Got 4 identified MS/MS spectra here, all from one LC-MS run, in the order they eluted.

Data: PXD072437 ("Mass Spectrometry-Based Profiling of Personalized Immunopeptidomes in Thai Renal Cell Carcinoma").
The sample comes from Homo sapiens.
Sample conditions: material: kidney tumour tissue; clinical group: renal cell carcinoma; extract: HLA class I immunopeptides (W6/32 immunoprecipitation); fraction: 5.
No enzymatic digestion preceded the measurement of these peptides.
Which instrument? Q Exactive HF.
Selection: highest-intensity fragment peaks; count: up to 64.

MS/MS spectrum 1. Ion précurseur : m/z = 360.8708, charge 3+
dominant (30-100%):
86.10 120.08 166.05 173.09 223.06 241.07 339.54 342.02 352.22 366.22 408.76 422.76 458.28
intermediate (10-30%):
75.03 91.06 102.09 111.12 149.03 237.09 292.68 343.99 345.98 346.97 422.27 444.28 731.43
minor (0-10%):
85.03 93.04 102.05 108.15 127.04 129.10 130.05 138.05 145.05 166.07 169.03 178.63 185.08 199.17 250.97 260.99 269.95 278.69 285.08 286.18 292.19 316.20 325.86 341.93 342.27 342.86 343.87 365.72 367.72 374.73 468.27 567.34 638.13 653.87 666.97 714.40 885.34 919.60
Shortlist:
* RRATVFLAM[Oxidation] (confidence 0.99)
Modifications: oxidation on M9
Monoisotopic mass: 1079.5910 Da
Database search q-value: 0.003
Observed mass: 1079.591 Da
Fragment ions: {"y1": 166.05, "y2": 237.09, "b5(2+)": 292.68, "b6": 731.43, "b6(2+)": 366.22, "b7(2+)": 422.76, "b8(2+)": 458.28, "y1-CH4SO": 102.05, "y2-CH4SO": 173.09, "y3-CH4SO": 286.18, "b4-NH3": 468.27, "b5-NH3": 567.34, "b6-NH3": 714.40, "prec-CH4SO(3+)": 339.54, "imm. L/I": 86.10, "imm. F": 120.08}

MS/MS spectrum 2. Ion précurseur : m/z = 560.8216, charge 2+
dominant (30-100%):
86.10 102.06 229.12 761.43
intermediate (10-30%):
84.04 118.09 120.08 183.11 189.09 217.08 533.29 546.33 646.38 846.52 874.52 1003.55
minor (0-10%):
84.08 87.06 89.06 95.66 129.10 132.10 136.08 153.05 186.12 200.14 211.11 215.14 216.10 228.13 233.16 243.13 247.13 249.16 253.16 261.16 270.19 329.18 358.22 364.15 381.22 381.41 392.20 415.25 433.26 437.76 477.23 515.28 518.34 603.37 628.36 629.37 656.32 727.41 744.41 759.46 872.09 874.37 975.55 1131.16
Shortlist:
* LRYITNLEV (confidence 0.90)
Modifications: none
Monoisotopic mass: 1119.6288 Da
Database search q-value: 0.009
Observed mass: 1119.629 Da
Fragment ions: {"y1": 118.09, "y2": 247.13, "b2": 270.19, "b3": 433.26, "b4": 546.33, "b6": 761.43, "b6(2+)": 381.22, "b7": 874.52, "b7(2+)": 437.76, "b8": 1003.55, "y2-H2O": 229.12, "b2-NH3": 253.16, "b3-H2O": 415.25, "b5-H2O": 629.37, "b6-NH3": 744.41, "a4": 518.34, "a7": 846.52, "a8": 975.55, "int. NL-CO": 200.14, "int. IT": 215.14, "int. TN": 216.10, "int. NL": 228.13, "int. LE": 243.13, "int. ITN": 329.18, "imm. E-H2O": 84.04, "imm. L/I": 86.10, "imm. N": 87.06, "imm. E": 102.06, "imm. Y": 136.08}

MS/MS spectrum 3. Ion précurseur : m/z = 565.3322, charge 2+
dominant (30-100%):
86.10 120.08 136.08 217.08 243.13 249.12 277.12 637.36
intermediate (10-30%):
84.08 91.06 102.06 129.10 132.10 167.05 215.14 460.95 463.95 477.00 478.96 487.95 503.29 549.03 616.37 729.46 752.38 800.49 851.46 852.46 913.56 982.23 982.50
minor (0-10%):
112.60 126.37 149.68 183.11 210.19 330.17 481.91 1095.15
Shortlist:
* SEIALLQSRL (confidence 0.99)
Modifications: none
Monoisotopic mass: 1128.6503 Da
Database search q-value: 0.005
Observed mass: 1128.650 Da
Fragment ions: {"y1": 132.10, "y4": 503.29, "y5": 616.37, "y6": 729.46, "y7": 800.49, "y8": 913.56, "b2": 217.08, "b3": 330.17, "imm. L/I": 86.10, "imm. E": 102.06}

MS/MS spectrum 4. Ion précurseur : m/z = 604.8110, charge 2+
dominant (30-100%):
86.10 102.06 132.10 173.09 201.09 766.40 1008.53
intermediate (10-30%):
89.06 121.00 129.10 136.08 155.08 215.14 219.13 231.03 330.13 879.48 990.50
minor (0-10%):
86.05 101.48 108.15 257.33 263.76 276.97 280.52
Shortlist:
* AEELYRLDSL (confidence 0.95)
Modifications: none
Monoisotopic mass: 1207.6085 Da
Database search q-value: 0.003
Observed mass: 1207.607 Da
Fragment ions: {"y1": 132.10, "y2": 219.13, "y6": 766.40, "y7": 879.48, "y8": 1008.53, "b2": 201.09, "b3": 330.13, "b8": 990.50, "a2": 173.09, "imm. L/I": 86.10, "imm. E": 102.06, "imm. Y": 136.08}